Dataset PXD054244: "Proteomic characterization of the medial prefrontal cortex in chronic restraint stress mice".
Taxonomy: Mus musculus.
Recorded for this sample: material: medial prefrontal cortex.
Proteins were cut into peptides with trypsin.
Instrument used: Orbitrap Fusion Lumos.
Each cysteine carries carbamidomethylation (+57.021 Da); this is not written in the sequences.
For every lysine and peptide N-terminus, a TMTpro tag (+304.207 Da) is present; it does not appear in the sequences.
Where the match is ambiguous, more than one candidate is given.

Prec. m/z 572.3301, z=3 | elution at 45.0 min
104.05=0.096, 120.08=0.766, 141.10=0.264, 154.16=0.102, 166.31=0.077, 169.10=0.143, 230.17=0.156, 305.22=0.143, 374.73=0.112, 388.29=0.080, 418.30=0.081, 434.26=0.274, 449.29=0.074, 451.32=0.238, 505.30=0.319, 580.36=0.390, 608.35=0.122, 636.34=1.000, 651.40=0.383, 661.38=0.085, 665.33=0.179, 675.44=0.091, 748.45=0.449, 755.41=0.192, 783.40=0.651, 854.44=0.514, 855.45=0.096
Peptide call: EAMFALPAEK
Certainty: very high
Mods: only the fixed ones
Molecular formula: C66[13C]14H129N13[15N]4O21S
Mass error: +3.7 ppm
Explained intensity: 86%
Cleavages seen: 9 of 9
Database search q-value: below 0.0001
Taxon: Mus musculus
Precursor neutral mass: 1713.968 Da
Stretches of unproven order: none
Assigned peaks:
immonium M 104.05
immonium F 120.08
internal PA-CO 141.10
internal PA 169.10
cleaved tag 305.22
y4^2+ 374.73
b1 434.26
y1 451.32
b2 505.30
y2 580.36
a3 608.35
b3 636.34
y3 651.40
y4 748.45
a4 755.41
b4 783.40
b5 854.44